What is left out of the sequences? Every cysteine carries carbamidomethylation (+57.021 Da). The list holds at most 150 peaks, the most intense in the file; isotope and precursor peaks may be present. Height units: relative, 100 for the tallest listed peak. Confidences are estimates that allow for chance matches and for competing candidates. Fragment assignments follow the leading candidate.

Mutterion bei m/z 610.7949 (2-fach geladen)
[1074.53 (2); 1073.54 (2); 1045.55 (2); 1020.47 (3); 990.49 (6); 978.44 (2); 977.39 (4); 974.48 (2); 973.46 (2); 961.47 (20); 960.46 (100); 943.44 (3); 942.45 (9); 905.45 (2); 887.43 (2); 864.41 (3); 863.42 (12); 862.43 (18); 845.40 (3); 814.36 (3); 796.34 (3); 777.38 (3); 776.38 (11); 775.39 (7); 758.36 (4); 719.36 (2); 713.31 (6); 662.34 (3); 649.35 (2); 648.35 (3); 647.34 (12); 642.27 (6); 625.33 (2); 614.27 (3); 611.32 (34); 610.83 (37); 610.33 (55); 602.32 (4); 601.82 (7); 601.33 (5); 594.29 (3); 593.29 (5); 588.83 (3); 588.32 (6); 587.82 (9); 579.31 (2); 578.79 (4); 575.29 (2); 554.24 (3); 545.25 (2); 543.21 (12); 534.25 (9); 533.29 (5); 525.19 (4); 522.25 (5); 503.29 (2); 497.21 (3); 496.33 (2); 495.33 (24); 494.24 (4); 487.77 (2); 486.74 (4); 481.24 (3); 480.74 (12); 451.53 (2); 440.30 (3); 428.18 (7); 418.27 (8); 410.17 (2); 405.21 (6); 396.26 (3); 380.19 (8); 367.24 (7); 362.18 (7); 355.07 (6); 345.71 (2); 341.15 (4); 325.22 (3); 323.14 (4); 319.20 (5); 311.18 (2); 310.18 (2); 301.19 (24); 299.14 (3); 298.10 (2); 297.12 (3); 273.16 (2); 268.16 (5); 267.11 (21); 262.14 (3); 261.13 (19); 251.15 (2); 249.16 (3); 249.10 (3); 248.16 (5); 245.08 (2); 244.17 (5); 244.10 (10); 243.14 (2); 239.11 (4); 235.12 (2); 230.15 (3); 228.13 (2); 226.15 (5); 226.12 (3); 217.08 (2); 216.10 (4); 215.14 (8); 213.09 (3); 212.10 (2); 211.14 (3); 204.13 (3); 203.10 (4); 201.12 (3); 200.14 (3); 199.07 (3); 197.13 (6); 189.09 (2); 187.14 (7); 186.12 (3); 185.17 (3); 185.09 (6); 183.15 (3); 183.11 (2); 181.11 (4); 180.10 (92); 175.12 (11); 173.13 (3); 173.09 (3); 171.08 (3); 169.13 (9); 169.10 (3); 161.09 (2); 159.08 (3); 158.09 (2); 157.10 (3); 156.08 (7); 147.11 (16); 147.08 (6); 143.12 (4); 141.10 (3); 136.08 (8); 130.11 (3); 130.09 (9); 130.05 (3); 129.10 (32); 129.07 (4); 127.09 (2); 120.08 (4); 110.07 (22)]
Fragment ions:
* 129.10 = y1-H2O
* 130.09 = y1-NH3
* 130.11 = y1-H2O iso1
* 147.11 = y1
* 197.13 = b2-CH4SO
* 230.15 = y2-H2O
* 248.16 = y2
* 261.13 = b2
* 299.14 = internal PSN
* 301.19 = y3-H2O
* 319.20 = y3
* 418.27 = y4
* 428.18 = internal PSNE
* 480.74 = y9(2+)
* 481.24 = y9(2+) iso1
* 533.29 = y5
* 543.21 = internal PSNED
* 545.25 = y10-H2O(2+)
* 578.79 = parent-CH4SO(2+)
* 642.27 = internal PSNEDV
* 662.34 = y6
* 758.36 = y7-H2O
* 776.38 = y7
* 777.38 = y7 iso1
* 845.40 = y8-H2O
* 863.42 = y8
* 942.45 = y9-H2O
* 943.44 = y9-NH3
* 960.46 = y9
* 961.47 = y9 iso1
Proposed peptide: IM[Oxidation]PSNEDVATK - 99%
PTMs: oxidation on M2
Chemical formula: C50H85N13O20S
Calculated mass: 1219.5755 Da
Precursor mass error: -0.2 ppm
Cleavages seen: 9 of 10
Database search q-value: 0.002
Protein: Nascent polypeptide-associated complex subunit alpha (EGD2, P38879)
Measured neutral mass: 1219.575 Da
Termini: one end was not made by the enzyme

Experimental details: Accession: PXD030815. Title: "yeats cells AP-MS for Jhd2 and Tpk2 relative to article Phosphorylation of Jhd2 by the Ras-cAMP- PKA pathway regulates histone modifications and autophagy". The sample was obtained from Saccharomyces cerevisiae. Yeast grown in YPD to OD600 1.0; bead-beater lysis; anti-FLAG or IgG bead pull-down of tagged bait; on-bead reduction, alkylation, trypsin digestion; C18 desalting; nanoLC (PepMap C18, 70 min gradient) on Q Exactive HF, DDA; Proteome Discoverer search with phosphosites. Recorded for this sample: material: affinity-purified protein complexes from cell lysate; medium: YPD rich medium; time: grown to OD600 1.0; extract: anti-FLAG or IgG bead affinity purification, on-bead trypsin digest. Digested with trypsin. Run on Q Exactive HF, fragmented with HCD.